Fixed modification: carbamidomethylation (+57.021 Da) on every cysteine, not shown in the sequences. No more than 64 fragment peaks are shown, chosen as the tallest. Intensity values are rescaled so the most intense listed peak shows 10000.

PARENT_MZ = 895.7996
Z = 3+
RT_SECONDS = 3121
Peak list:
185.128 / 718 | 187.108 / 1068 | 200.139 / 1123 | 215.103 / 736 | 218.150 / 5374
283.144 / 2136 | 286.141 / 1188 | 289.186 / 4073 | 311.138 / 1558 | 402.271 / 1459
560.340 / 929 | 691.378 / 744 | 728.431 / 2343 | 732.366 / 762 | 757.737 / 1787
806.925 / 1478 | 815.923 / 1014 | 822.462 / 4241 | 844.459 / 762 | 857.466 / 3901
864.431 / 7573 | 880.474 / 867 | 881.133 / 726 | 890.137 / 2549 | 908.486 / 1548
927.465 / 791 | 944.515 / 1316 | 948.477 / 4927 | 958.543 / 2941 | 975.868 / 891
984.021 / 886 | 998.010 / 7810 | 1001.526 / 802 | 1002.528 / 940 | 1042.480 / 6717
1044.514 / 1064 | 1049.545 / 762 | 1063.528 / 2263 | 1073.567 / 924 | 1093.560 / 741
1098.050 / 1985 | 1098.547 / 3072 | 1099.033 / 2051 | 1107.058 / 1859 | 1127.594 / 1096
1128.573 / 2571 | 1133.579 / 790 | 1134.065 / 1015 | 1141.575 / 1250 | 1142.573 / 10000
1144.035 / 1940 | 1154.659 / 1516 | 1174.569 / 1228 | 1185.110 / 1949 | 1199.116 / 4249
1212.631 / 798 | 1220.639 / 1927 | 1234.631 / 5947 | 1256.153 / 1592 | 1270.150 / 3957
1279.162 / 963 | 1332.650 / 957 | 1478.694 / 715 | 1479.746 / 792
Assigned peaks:
mz,ion
218.150,y2
289.186,y3
402.271,y4
560.340,y6
691.378,y7
958.543,y10
1073.567,y11
822.462,y16 2+
908.486,y18 2+
215.103,b2
286.141,b3
927.465,b9
1042.480,b10
806.925,b15 2+
864.431,b16 2+
948.477,b18 2+
998.010,b19 2+
1063.528,b20 2+
1107.058,b21 2+
1142.573,b22 2+
1199.116,b23 2+
1234.631,b24 2+
1270.150,b25 2+
200.139,y2-H2O
844.459,y9-NH3
1212.631,y12-NH3
1127.594,y22-NH3 2+
1098.050,b21-H2O 2+
1098.547,b21-NH3 2+
1133.579,b22-H2O 2+
1134.065,b22-NH3 2+
187.108,a2
890.137,prec-NH3 3+
185.128,AL internal
Sequence: DVAEGRELGDVTTLRDPAVMSALAAK [99%]
PTMs: none; Chemical formula: C113H193N33O40S; Error: -1.2 ppm; From protein: Acetate--CoA ligase (acs, Q0RDF8); Location: 659-684; Neutral mass: 2684.377 Da; Residues whose order the peaks leave open: D1-V2, E4-L8, V11-R15, P17-A18

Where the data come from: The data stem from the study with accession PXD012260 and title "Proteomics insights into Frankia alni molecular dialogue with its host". Sample: Frankia alni ACN14a. Sample details: strain: ACN14a. The protein sample was treated with trypsin for digestion. Note that the instrument was Q Exactive.